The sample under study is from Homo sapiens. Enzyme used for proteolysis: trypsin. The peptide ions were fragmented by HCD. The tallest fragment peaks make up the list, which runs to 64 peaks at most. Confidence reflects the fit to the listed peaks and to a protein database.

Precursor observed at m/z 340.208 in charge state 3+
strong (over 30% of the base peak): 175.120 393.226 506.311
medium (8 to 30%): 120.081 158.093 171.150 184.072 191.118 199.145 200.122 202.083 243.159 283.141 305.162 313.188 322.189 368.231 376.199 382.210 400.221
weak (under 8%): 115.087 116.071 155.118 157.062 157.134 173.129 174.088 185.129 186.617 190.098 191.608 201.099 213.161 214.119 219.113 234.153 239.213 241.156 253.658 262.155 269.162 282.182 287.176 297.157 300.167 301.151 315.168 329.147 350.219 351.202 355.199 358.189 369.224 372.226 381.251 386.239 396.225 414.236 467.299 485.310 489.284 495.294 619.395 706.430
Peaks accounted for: {"immonium F": 120.081, "internal-LA-CO": 157.134, "y1-NH3": 158.093, "a2": 171.150, "internal-NS-CO": 174.088, "y1": 175.120, "internal-NS-H2O": 184.072, "internal-LA": 185.129, "internal-AF-CO": 191.118, "b2": 199.145, "internal-NS": 202.083, "internal-VN": 214.119, "internal-AF": 219.113, "y4 2+": 253.658, "internal-VNS-H2O": 283.141, "internal-NSI-H2O": 297.157, "internal-VNS": 301.151, "y2-NH3": 305.162, "b3": 313.188, "internal-NSI": 315.168, "y2": 322.189, "a4": 372.226, "y3-NH3": 376.199, "b4-H2O": 382.210, "y3": 393.226, "b4": 400.221, "internal-VNSI": 414.236, "y4-NH3": 489.284, "b5-H2O": 495.294, "y4": 506.311, "y5": 619.395, "y6": 706.430}
Best candidate: VVNSILAFR, high
Mods: none
Protein's organism: Homo sapiens
Measured neutral mass: 1017.602 Da
Residues whose order the peaks leave open: none